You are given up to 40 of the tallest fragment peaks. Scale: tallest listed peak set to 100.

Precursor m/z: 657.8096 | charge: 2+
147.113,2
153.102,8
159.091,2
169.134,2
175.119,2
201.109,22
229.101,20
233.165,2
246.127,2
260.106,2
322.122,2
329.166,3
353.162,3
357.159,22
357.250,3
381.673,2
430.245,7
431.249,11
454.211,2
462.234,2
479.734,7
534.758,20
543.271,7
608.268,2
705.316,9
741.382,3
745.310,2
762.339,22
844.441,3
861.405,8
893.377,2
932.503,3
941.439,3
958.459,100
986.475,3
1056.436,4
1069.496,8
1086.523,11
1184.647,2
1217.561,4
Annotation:
175.119	y1 +R
608.268	y6
705.316	y7 +P
353.162	y7++
762.339	y8 +G
381.673	y8++
861.405	y9 +V
958.459	y10 +P
479.734	y10++
1086.523	y11 +Q
1217.561	y12 +M
229.101	b2 +PM
357.159	b3 +Q
454.211	b4 +P
745.310	y8-NH3
941.439	y10-NH3
1069.496	y11-NH3
329.166	a3
260.106	internal MQ
Proposed sequence: PMQPVGPMGGMGR [0.99]
Mods: none; Calculated monoisotopic mass: 1313.6043 Da; Matched intensity: 67%; Precursor neutral mass: 1313.605 Da

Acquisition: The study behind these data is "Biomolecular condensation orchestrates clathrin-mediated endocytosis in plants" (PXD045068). The material is from Arabidopsis thaliana. The study asks how the disordered TPLATE complex subunits AtEH1 and AtEH2 drive biomolecular condensation during clathrin-mediated endocytosis in plants. Proximity labelling with AtEH1 fused to TurboID in Arabidopsis cell suspension cultures identified proximal proteins, compared against a large set of TurboID experiments with unrelated baits. The protease here was trypsin. Spectra from Q Exactive.